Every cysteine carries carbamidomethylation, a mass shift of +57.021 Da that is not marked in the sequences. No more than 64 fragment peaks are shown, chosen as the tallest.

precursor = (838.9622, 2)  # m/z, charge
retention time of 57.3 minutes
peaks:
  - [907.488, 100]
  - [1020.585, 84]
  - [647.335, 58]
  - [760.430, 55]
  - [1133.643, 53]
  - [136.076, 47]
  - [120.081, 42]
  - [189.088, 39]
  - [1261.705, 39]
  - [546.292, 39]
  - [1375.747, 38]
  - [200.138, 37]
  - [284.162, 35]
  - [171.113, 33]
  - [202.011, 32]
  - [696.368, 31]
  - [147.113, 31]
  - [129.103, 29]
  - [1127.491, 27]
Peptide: STIGGQLLFLTGQVDK
Match probability: 0.99
Molecular formula: C75H125N19O24 | Share of listed intensity explained: 79% | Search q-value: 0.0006 | Order not fixed by the main ion series: S1-T2, G12-D15
Annotation: y8+ at 907.488, y9+ at 1020.585, y6+ at 647.335, y7+ at 760.430, y10+ at 1133.643, immonium F at 120.081, b2+ at 189.088, y11+ at 1261.705, y5+ at 546.292, y13+ at 1375.747, b3-H2O+ at 284.162, int. IG at 171.113, y1+ at 147.113, y1-H2O+ at 129.103

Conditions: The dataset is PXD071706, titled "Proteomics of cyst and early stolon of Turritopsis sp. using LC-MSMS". Sample conditions: organism: Turritopsis sp; material: cyst; treatment: mechanical injury. Proteolysis: trypsin. Mass spectrometer: LTQ Orbitrap. Fragmentation method: HCD.